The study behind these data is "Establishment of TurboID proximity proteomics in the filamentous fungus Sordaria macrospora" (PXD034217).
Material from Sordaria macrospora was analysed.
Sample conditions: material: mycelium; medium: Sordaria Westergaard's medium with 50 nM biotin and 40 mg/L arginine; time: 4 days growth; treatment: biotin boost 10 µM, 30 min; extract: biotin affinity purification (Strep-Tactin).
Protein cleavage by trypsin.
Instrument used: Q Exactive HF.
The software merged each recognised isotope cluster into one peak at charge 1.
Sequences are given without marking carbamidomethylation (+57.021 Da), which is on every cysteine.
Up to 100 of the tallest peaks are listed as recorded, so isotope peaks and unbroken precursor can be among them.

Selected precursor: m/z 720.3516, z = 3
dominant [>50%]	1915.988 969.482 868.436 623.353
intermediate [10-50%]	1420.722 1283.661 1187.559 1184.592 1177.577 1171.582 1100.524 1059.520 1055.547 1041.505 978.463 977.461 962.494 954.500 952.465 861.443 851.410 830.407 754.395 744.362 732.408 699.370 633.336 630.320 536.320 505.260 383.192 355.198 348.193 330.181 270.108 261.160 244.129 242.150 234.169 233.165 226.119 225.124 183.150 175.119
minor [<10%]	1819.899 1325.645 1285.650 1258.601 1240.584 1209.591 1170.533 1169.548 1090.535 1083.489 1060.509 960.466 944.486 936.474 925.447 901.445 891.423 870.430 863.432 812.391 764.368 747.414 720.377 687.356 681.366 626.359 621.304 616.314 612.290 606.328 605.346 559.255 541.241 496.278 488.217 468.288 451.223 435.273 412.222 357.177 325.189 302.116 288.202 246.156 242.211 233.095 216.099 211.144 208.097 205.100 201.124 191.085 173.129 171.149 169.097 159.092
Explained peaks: y8 (969.48) | y5 (623.35) | y7 (868.44) | y6 (754.40) | y10 (1187.56) | y9 (1100.52) | y1 (175.12) | y4 (536.32) | b8 (830.41) | b11-H2O (1041.51) | y8-NH3 (952.47) | b11 (1059.52) | y7-NH3 (851.41) | b7 (699.37) | b9 (901.45) | y3 (435.27) | y11-H2O (1240.58) | y11 (1258.60) | int DKPA (412.22) | y2 (288.20) | int PASTMA (559.26) | y10-NH3 (1170.53) | b3-H2O (325.19) | y9-NH3 (1083.49) | b7-H2O (681.37) | int PASTM (488.22) | int PAST (357.18) | y10-H2O (1169.55) | y5-H2O (605.35) | y5-NH3 (606.33) | b8-H2O (812.39) | b9 2+ (451.22)
Matches:
1. VDKPASTMAASMTNMSTFLR: 99%
PTMs: none; Precursor mass error: +5.0 ppm; Explained intensity: 39%; Backbone bonds with an ion: 13 of 19; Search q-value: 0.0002; Source protein: Phosphoketolase (SMACR_06396, A0A8S8ZI62); Precursor neutral mass: 2158.033 Da; Stretches of unproven order: V1-T7